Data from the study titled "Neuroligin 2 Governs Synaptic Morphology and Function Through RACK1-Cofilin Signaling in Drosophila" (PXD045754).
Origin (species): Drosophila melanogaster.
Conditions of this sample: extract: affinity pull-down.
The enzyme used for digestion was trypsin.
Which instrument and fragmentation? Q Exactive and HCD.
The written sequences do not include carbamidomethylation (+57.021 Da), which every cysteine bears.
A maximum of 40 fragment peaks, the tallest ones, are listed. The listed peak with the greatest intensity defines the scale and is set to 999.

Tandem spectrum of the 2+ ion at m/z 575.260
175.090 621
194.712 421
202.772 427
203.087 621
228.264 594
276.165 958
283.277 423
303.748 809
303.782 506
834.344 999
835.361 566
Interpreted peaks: y7 (834.344), b2 +MA (203.087), a2 (175.090)
Ranked matches:
#1 MAINAACNER | toss-up
Precursor neutral mass: 1148.505 Da